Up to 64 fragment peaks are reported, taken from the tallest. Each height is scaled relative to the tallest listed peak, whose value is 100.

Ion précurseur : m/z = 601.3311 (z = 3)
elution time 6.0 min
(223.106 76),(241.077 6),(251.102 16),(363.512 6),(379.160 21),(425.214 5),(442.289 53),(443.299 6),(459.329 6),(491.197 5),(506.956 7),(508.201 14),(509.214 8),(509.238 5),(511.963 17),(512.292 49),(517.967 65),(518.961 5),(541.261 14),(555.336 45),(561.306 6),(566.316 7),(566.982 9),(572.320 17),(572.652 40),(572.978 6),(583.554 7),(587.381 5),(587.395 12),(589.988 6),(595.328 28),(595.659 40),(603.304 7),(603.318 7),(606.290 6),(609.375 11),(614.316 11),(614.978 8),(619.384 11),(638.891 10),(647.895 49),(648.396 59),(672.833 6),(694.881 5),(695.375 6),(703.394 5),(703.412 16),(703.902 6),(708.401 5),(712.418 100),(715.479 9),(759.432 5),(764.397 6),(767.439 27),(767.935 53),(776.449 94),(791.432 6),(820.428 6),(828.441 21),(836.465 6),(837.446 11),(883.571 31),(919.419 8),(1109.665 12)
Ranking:
1) SYQEGKPEPAKQALKK (99%)
Elemental formula: C80H132N22O25; Protein: Succinate dehydrogenase assembly factor 4, mitochondrial (Sdhaf4, Q8BTE0); Location: 31-46; Neutral mass: 1800.971 Da; Residues the ladder does not order: P7-E8, P9-A10, A13-L14
Assignments: 223.106 is a2; 251.102 is b2; 379.160 is b3; 442.289 is y8^2; 459.329 is y4; 508.201 is b4; 517.967 is y14^3; 555.336 is y10^2; 572.320 is y15^3; 587.381 is y5; 595.328 is p-H2O^3; 595.659 is p-NH3^3; 609.375 is int. PAKQAL; 619.384 is y11^2; 638.891 is y12-H2O^2; 647.895 is y12^2; 648.396 is y12^2 13C; 703.412 is y13-H2O^2; 703.902 is y13-NH3^2; 712.418 is y13^2; 715.479 is y6; 764.397 is b14^2; 767.439 is y14-H2O^2; 767.935 is y14-NH3^2; 776.449 is y14^2; 828.441 is b15^2; 883.571 is y8; 919.419 is b8; 1109.665 is y10

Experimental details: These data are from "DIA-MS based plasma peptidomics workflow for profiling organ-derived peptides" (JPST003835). The biological material was derived from Mus musculus. Sample details: material: kidney; extract: endogenous peptide extract. These peptides were analyzed without prior protease digestion. MS/MS acquired on timsTOF HT.